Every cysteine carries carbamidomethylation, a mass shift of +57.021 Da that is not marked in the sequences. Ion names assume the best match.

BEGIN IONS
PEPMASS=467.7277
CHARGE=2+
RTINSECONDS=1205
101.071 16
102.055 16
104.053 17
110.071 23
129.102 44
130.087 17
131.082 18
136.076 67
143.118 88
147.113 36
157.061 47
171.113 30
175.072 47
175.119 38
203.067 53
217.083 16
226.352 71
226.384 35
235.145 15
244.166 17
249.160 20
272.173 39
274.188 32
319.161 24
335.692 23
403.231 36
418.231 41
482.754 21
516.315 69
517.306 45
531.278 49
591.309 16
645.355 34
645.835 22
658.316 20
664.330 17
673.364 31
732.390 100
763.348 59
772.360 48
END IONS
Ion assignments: 102.055 [imm. E], 175.072 [a2+], 175.119 [y1+], 203.067 [b2+], 274.188 [y2+], 403.231 [y3+], 516.315 [y4+], 645.355 [y5+], 732.390 [y6+]
Candidates:
  SDSELEVR [very high, 99%]
PTMs: none
Formula: C37H63N11O17
Matched intensity: 29%
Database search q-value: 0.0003
From protein: Phosphatidate phosphatase LPIN3 (LPIN3, Q9BQK8)
Position in protein: 224-231
Organism: Homo sapiens
Precursor neutral mass: 933.441 Da
Stretches of unproven order: S1-D2

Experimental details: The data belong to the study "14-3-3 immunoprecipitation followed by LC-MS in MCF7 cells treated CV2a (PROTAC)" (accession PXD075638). Biological source: Homo sapiens. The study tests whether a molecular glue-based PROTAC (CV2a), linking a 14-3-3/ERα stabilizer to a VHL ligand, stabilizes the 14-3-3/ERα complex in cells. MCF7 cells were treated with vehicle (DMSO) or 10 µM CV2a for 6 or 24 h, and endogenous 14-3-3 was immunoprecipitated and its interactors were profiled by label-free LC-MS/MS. Pan-14-3-3 antibody immunoprecipitation from 1 mg lysate on protein A/G magnetic beads, on-bead trypsin digestion, C18 desalting; nanoLC C18 50 cm, 68 min gradient, Orbitrap Exploris 480, DDA HCD positive mode. Recorded for this sample: strain: MCF7; material: cells; extract: pan-14-3-3 immunoprecipitation. The protein sample was treated with trypsin for digestion. Instrument: Orbitrap Exploris 480; fragmentation: HCD.